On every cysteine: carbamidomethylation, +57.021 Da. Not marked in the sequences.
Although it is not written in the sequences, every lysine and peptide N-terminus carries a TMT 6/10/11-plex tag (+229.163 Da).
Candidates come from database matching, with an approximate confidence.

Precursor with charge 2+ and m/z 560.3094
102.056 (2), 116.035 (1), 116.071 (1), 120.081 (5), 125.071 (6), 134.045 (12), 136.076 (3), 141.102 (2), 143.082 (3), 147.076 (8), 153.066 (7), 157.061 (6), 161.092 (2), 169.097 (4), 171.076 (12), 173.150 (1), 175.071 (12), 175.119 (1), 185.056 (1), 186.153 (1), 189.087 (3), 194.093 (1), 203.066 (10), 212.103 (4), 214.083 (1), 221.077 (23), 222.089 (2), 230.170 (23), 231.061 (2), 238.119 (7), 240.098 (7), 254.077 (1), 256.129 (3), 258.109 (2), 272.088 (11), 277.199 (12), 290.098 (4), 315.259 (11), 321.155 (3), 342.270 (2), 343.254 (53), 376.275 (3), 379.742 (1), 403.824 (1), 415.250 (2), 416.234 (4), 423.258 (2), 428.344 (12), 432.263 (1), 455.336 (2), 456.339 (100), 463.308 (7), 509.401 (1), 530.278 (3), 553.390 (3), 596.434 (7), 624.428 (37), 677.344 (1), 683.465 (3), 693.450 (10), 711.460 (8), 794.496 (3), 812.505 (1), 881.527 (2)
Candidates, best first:
1) LIPASTSSD: 99%
Calculated monoisotopic mass: 1118.6022 Da
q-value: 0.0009
Taxon: Mus musculus
Marked peaks:
  116.035 y1-H2O
  134.045 y1
  141.102 internal-PA-CO
  147.076 internal-SS-CO
  157.061 internal-SS-H2O
  161.092 internal-ST-CO
  169.097 internal-PA
  171.076 internal-ST-H2O
  175.071 internal-SS
  189.087 internal-ST
  203.066 y2-H2O
  221.077 y2
  230.170 intact tag
  238.119 internal-PAS-H2O
  256.129 internal-PAS
  290.098 y3-H2O
  315.259 a1
  343.254 b1
  428.344 a2
  456.339 b2
  553.390 b3
  596.434 a4
  624.428 b4
  683.465 a5
  693.450 b5-H2O
  711.460 b5
  794.496 b6-H2O
  812.505 b6
  881.527 b7-H2O

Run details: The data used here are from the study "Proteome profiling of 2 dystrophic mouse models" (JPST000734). Origin (species): Mus musculus. Experimental condition: strain: C57BL/6 background; material: tibialis anterior muscle; health: mixed: healthy and Duchenne muscular dystrophy models; time: 80 weeks of age; multiplexed genotypes: wild type, mdx, mdx52 (3 mice each); fraction: IEF fraction 12. Enzyme used for proteolysis: trypsin. Fragment spectra were generated by HCD and measured on Q Exactive.